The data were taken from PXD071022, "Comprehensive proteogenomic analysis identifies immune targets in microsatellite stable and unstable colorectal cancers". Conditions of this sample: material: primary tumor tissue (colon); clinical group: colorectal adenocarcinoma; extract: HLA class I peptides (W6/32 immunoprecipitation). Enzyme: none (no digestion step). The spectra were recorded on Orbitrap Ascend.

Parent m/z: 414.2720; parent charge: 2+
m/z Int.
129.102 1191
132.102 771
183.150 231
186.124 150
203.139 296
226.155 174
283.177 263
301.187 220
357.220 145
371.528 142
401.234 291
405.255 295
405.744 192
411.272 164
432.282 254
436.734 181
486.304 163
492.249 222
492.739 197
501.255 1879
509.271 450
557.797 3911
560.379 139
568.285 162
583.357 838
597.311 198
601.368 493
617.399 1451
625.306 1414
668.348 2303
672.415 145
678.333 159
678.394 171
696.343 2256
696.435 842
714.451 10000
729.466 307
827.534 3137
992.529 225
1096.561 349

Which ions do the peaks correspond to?
  132.102 y1 +L
  203.139 y2 +A
  432.282 y4 +KT
  560.379 y5 +K
  617.399 y6 +G
  714.451 y7 +P
  696.435 b7
  183.150 a2
  827.534 p
  283.177 int PGK
  301.187 int KTA
  411.272 int PGKK
  583.357 int PGKKTA

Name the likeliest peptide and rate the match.
LPGKKTAL - 99%

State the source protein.
Centrosomal protein of 72 kDa (CEP72, Q9P209), residues 411 to 418.

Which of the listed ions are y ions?
y1, y2, y4, y5, y6 and y7.